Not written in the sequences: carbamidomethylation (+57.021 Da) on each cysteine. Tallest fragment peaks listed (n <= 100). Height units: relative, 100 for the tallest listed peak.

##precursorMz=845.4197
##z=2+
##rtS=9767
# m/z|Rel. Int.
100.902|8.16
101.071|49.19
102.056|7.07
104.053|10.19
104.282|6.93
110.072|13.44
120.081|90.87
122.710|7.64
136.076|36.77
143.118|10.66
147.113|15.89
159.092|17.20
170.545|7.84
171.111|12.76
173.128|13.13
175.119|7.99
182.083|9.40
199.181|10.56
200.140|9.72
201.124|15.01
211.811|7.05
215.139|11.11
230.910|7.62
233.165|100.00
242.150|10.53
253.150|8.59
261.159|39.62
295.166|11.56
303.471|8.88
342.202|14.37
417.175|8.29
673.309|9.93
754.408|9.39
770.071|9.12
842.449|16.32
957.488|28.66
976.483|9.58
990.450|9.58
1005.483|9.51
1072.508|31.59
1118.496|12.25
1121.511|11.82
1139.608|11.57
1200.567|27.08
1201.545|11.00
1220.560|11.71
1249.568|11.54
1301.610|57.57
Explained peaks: 101.071 immonium Q, 120.081 immonium F, 136.076 immonium Y, 182.083 y1+, 233.165 a2+, 242.150 LQ internal, 261.159 b2+, 295.166 y2+, 842.449 y6+, 957.488 y7+, 1072.508 y8+, 1200.567 y9+, 1301.610 y10+
Sequence: FLQTQDDRPFFLY (0.99)
PTMs: none
Formula: C81H112N18O22
Theoretical neutral mass: 1688.8199 Da
Backbone bonds with an ion: 8 of 12
Species: Homo sapiens
Order taken from the database: F1-L2, R8-F11

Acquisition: Species: Homo sapiens. Recorded for this sample: material: FFPE prostate tissue; extract: whole cell protein extract; method: super-SILAC spike-in, SAX fractionation, Q Exactive. Which fragmentation method? HCD.